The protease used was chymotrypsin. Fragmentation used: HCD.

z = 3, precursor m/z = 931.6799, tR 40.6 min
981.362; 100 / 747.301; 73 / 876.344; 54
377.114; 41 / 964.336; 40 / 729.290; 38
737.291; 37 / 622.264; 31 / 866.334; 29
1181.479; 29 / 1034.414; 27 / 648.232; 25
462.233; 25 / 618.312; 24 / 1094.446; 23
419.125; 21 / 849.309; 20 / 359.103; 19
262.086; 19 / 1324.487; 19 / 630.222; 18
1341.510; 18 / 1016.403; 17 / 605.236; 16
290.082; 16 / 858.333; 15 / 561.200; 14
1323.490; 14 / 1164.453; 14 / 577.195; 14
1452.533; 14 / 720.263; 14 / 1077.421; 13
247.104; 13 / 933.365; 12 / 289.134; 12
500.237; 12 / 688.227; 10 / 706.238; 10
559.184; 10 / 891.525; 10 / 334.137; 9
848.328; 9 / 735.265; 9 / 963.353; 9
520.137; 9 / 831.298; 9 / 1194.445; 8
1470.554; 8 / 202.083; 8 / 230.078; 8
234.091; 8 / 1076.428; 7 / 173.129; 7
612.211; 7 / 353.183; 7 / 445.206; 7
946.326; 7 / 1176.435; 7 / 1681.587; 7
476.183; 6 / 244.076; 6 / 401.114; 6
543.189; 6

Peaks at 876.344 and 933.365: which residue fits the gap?
The gap is 57.021, which matches glycine (G), residue mass 57.021.

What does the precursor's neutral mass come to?
Neutral mass: 2792.018 Da; formula: (m/z − 1.00728) × 3.

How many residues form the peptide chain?
It has 24 residues.

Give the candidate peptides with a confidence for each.
C(+57.02)TDPSSVEGTC(+57.02)EEC(+57.02)SIDEDC(+57.02)KSNN (confident)

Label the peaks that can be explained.
247.104 y2, 334.137 y3, 462.233 y4, 622.264 y5, 737.291 y6, 866.334 y7, 981.362 y8, 1094.446 y9, 1181.479 y10, 1341.510 y11, 1470.554 y12, 262.086 b2, 377.114 b3, 561.200 b5, 648.232 b6, 747.301 b7, 876.344 b8, 933.365 b9, 1034.414 b10, 1194.445 b11, 1323.490 b12, 1452.533 b13, 230.078 y2-NH3, 445.206 y4-NH3, 605.236 y5-NH3, 720.263 y6-NH3, 848.328 y7-H2O, 849.309 y7-NH3, 963.353 y8-H2O, 964.336 y8-NH3, 1076.428 y9-H2O, 1077.421 y9-NH3, 1164.453 y10-NH3, 1324.487 y11-NH3, 244.076 b2-H2O, 359.103 b3-H2O, 543.189 b5-H2O, 630.222 b6-H2O, 729.290 b7-H2O, 858.333 b8-H2O, 1016.403 b10-H2O, 1176.435 b11-H2O, 1681.587 b15-H2O, 234.091 a2, 202.083 internal SN, 289.134 internal C(+57.02)K, 290.082 internal C(+57.02)E, 401.114 internal C(+57.02)EE-H2O, 419.125 internal C(+57.02)EE, 476.183 internal C(+57.02)SID, 500.237 internal PSSVE, 520.137 internal DEDC(+57.02)

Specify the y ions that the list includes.
y2, y3, y4, y5, y6, y7, y8, y9, y10, y11 and y12.

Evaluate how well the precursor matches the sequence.
Since the calculated m/z is 931.6791, the error works out to +0.9 ppm.